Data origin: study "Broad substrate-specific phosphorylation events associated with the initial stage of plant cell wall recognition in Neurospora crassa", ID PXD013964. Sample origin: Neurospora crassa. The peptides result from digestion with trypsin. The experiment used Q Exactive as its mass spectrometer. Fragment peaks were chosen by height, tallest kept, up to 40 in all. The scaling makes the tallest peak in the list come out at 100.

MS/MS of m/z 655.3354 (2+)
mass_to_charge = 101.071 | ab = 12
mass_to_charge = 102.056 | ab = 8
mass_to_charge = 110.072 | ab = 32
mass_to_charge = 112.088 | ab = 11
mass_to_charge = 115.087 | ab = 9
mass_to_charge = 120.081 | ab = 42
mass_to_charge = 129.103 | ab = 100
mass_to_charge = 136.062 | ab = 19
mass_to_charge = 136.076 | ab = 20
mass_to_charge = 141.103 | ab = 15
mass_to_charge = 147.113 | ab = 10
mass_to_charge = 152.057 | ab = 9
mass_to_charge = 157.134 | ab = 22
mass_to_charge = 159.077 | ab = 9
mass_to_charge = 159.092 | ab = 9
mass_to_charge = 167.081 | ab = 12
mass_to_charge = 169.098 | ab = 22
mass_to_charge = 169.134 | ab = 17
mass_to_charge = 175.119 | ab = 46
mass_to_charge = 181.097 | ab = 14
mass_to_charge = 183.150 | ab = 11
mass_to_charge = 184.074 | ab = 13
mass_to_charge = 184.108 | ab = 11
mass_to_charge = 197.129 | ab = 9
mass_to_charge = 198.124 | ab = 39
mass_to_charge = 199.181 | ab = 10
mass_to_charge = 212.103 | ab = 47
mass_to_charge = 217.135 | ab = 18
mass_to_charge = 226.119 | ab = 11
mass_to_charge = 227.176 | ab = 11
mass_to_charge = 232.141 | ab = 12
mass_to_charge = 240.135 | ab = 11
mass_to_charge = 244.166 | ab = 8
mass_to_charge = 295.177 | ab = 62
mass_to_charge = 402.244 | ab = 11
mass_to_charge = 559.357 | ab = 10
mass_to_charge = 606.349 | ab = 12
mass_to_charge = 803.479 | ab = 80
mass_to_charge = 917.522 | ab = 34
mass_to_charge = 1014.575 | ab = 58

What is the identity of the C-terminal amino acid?
R, arginine.

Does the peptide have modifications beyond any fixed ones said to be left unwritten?
Yes. Present: phosphorylation on S1.

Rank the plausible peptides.
S(ph)KPNPFTLIGR, probability 0.99

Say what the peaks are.
112.088 is Imm-R-NH3, 120.081 is Imm-F, 175.119 is y1, 184.108 is int PN-CO, 198.124 is b2-H3PO4, 199.181 is int LI-CO, 212.103 is int PN, 227.176 is int LI, 232.141 is y2, 295.177 is b3-H3PO4, 402.244 is y7 2+, 559.357 is y5, 606.349 is prec-H3PO4 2+, 803.479 is y7, 917.522 is y8, 1014.575 is y9

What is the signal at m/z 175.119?
m/z 175.119 is due to y1, that is, the last residue (R), charge 1+.

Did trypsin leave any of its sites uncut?
Missed cleavages: none.